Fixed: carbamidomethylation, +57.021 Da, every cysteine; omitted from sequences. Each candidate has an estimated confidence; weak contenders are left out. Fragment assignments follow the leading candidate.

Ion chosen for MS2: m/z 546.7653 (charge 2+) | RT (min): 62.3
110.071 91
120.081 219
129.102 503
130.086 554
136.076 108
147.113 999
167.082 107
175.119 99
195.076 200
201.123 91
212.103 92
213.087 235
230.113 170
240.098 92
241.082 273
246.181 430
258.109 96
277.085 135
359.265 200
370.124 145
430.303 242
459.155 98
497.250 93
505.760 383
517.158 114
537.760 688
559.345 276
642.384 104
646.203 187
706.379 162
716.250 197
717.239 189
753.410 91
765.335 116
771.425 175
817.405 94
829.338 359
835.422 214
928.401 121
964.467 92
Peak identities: y1 = 147.113; parent-H2O++ = 537.760; y1-NH3 = 130.086; y1-H2O = 129.102; y2 = 246.181; b7-H2O = 829.338; y5 = 559.345; b2-NH3 = 241.082; y4 = 430.303; y7 = 835.422; y3 = 359.265; b6-H2O = 716.250; b6-NH3 = 717.239; b5-NH3 = 646.203; y7-CH4SO = 771.425; a2 = 230.113; y6 = 706.379; b3-NH3 = 370.124; int(EM(+15.99)) = 277.085; b8-H2O = 928.401; b4-NH3 = 517.158; y6-CH4SO = 642.384; b2 = 258.109; y7-H2O = 817.405; b2-H2O = 240.098; y8 = 964.467
Possible sequences:
1) QEEM(+15.99)EALVK - firm
Mods: oxidation on M4
Chemical formula: C45H77N11O18S
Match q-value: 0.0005
Peptide ends: one end was not made by the enzyme

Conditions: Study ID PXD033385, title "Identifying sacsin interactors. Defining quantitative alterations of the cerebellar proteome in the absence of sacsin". Species listed for the study: Homo sapiens and Mus musculus. Recorded for this sample: strain: C57BL/6; material: cerebellum; genotype: Sacs knockout; extract: whole tissue lysate (8 M urea); method: Orbitrap Exploris 480. Protein cleavage by trypsin. Spectra were acquired by HCD fragmentation.